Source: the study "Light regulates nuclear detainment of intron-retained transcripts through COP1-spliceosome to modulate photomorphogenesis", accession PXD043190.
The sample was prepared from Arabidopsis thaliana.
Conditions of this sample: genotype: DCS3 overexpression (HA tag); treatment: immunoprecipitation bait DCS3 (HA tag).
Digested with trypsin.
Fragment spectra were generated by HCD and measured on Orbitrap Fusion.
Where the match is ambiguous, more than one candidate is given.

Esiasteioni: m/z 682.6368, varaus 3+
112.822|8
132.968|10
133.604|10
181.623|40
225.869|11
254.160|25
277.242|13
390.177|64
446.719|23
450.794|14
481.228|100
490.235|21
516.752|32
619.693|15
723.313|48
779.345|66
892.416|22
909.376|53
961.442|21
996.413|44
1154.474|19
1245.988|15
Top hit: RPHSDADLSASGESGTDESK
Conf.: 0.90
Modifications: none
Formula: C80H128N26O37
Calculated monoisotopic mass: 2044.8934 Da
Error: -2.3 ppm
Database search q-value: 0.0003
Precursor neutral mass: 2044.889 Da
Order not fixed by the main ion series: R1-P2, H3-D7, G12-E13, S14-K20
Fragment matches: 723.313 -> y7 | 909.376 -> y9 +GE | 996.413 -> y10 +S | 1154.474 -> y12 +SA | 254.160 -> b2 +RP | 779.345 -> b7 | 390.177 -> b7²⁺ | 892.416 -> b8 +L | 446.719 -> b8²⁺ | 490.235 -> b9²⁺ +S | 961.442 -> b9-H2O | 481.228 -> b9-H2O²⁺ | 516.752 -> b10-H2O²⁺